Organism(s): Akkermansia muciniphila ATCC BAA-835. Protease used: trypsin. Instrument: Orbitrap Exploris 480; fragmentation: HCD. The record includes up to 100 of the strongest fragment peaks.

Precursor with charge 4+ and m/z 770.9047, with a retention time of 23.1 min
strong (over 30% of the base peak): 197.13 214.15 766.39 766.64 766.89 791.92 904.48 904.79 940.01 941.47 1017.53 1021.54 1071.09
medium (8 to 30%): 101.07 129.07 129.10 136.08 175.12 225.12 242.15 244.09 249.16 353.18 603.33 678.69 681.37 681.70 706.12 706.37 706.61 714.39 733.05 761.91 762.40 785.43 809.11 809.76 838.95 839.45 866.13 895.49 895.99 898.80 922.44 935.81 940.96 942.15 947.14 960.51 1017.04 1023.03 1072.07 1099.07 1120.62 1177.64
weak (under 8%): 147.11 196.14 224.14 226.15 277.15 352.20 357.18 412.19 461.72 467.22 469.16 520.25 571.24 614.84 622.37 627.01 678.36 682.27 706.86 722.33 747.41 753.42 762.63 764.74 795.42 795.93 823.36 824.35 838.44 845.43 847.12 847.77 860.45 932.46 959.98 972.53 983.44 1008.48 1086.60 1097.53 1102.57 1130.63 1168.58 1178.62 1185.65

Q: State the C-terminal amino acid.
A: The residue is arginine (R).

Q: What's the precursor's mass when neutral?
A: 3079.590 Da, calculated as (m/z − 1.00728) × 4.

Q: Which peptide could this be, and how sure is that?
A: QIQDGNANVVYAPKPQEVQRPLPAYER (confidence 99%)

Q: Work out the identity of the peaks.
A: 101.07 -> a1 | 136.08 -> Imm-Y | 175.12 -> y1 | 214.15 -> a2 | 224.14 -> b2-H2O | 225.12 -> b2-NH3 | 226.15 -> internal PK | 242.15 -> b2 | 244.09 -> internal QD | 352.20 -> b3-H2O | 353.18 -> b3-NH3 | 467.22 -> y3 | 520.25 -> y4-H2O | 603.33 -> y15+++ | 614.84 -> y10++ | 627.01 -> y16+++ | 681.37 -> y17+++ | 714.39 -> y18+++ | 747.41 -> y19+++ | 766.39 -> p-H2O++++ | 766.64 -> p-NH3++++ | 766.89 -> p-NH3++++ M+1 | 785.43 -> y20+++ | 791.92 -> y13++ | 809.11 -> y21+++ | 823.36 -> b8-H2O | 824.35 -> b8-NH3 | 847.12 -> y22+++ | 866.13 -> y23+++ | 895.49 -> y15-H2O++ | 895.99 -> y15-NH3++ | 922.44 -> b9-H2O | 940.01 -> y16++ | 947.14 -> y25+++ | 1021.54 -> y17++ | 1071.09 -> y18++ | 1120.62 -> y19++ | 1177.64 -> y20++